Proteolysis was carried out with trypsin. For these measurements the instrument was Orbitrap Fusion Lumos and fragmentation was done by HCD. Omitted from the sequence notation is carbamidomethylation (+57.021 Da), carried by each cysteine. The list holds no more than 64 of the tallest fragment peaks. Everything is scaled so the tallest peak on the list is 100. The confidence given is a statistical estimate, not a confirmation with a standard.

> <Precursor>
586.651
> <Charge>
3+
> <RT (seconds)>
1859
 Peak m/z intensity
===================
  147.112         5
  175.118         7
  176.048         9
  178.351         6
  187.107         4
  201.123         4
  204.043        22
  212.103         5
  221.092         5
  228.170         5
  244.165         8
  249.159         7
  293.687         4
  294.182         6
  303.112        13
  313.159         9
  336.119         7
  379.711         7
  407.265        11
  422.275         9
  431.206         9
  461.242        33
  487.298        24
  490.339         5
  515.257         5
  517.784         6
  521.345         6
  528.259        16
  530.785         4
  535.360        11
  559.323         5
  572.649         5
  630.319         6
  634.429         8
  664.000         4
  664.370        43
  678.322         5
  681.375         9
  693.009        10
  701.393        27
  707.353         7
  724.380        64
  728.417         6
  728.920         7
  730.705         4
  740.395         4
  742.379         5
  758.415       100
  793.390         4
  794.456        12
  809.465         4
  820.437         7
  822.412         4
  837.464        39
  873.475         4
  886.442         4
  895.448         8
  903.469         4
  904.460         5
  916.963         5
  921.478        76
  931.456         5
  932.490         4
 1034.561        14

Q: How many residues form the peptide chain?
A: Its length is 15 residues.

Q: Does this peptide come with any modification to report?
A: Yes, the following: carbamylation on the N-terminus.

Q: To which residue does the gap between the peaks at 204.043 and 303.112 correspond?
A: The gap amounts to 99.069; the matching residue is valine (V) at residue mass 99.068.

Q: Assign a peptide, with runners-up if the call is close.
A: [Carbamyl]-CVKPPVIYGDVSRPK
Est. probability: 0.90

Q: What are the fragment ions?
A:
- y1 +K, 147.112
- y2 +P, 244.165
- y4 +SR, 487.298
- y5(2+) +V, 293.687
- y6 +D, 701.393
- y7 +G, 758.415
- y7(2+), 379.711
- y8 +Y, 921.478
- y8(2+), 461.242
- y9 +I, 1034.561
- y9(2+), 517.784
- y12(2+) +PPV, 664.370
- y13(2+) +K, 728.417
- b1 +[Carbamyl]-C, 204.043
- b2 +V, 303.112
- b3 +K, 431.206
- b4 +P, 528.259
- b5(2+) +P, 313.159
- b6 +V, 724.380
- b7 +I, 837.464
- y8-H2O, 903.469
- b6-NH3, 707.353
- b7-NH3, 820.437
- a1, 176.048
- a7, 809.465
- internal-VS, 187.107
- internal-YG, 221.092
- internal-VK, 228.170
- internal-PPV, 294.182
- internal-YGD, 336.119
- internal-PPVI, 407.265
- internal-VKPP, 422.275
- y13(2+) isotope, 728.920